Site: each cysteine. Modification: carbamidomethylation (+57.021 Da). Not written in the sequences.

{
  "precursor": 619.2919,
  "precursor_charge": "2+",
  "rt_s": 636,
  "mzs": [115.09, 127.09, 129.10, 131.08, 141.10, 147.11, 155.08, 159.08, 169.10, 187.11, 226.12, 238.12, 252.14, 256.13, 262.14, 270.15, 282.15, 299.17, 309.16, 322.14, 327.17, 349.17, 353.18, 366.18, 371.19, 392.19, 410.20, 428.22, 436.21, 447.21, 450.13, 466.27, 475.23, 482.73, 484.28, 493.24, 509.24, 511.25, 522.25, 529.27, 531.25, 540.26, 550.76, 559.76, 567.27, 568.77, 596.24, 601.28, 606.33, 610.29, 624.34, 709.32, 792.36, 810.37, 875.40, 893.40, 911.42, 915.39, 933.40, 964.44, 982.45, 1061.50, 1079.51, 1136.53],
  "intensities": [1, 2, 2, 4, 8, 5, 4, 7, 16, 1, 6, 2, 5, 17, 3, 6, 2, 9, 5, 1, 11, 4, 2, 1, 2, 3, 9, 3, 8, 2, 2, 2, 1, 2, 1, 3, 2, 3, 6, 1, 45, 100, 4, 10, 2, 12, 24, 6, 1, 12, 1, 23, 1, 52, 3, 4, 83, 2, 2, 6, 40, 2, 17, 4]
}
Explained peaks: y1 +K at 147.11 | y2 +D at 262.14 | y3 +S at 349.17 | y4 +S at 436.21 | y5 +C at 596.24 | y6 +I at 709.32 | y7 +T at 810.37 | y8 +T at 911.42 | y9 +A at 982.45 | y10 +P at 1079.51 | y10^2 at 540.26 | y11 +G at 1136.53 | y11^2 at 568.77 | b2 +TG at 159.08 | b3 +P at 256.13 | b4 +A at 327.17 | b5 +T at 428.22 | b6 +T at 529.27 | y1-H2O at 129.10 | y7-H2O at 792.36 | y8-H2O at 893.40 | y8-H2O^2 at 447.21 | y9-H2O at 964.44 | y9-H2O^2 at 482.73 | y10-H2O at 1061.50 | y10-H2O^2 at 531.25 | y11-H2O^2 at 559.76 | b3-H2O at 238.12 | b4-H2O at 309.16 | b5-H2O at 410.20 | b6-H2O at 511.25 | b7-H2O at 624.34 | a2 at 131.08 | a4 at 299.17 | precursor-H2O^2 at 610.29 | int(GP-CO) at 127.09 | int(PA-CO) at 141.10 | int(GP) at 155.08 | int(PA) at 169.10 | int(GPA) at 226.12 | int(PAT-H2O) at 252.14 | int(PAT) at 270.15 | int(PATT) at 371.19 | int(CSSD) at 450.13 | int(PATTI) at 484.28
Proposed sequence: TGPATTICSSDK
Estimated confidence: near certain, 99%
Modifications: only the fixed ones
Chemical formula: C49H84N14O21S
Theoretical neutral mass: 1236.5656 Da
Mass error: +2.9 ppm

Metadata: The protein sample was treated with trypsin for digestion. Acquisition details: instrument Orbitrap Fusion Lumos, fragmentation HCD.